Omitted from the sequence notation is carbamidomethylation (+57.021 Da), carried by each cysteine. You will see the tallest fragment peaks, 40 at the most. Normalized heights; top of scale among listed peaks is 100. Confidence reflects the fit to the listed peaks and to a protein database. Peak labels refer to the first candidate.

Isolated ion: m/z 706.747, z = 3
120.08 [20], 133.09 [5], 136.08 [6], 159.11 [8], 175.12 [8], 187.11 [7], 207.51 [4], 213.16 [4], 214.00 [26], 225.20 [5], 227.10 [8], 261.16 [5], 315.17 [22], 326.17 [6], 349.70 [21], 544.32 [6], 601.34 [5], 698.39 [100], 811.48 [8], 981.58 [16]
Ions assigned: 698.39 y8, 315.17 b3, 349.70 y8²⁺, 981.58 y11, 175.12 y1, 811.48 y9, 227.10 internal PE, 159.11 a2, 187.11 b2, 326.17 internal PEV, 544.32 y6, 601.34 y7
Hits: {"SVQLGLPEVTLGLLPGGGGVVR": 0.90}
PTMs: none; Share of listed intensity explained: 74%; Bond coverage: 8 of 21; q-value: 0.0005; Order taken from the database: S1-V2, L4-L11, G12-L13, G17-V21

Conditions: The sample was digested using trypsin. The instrument used was Q Exactive HF.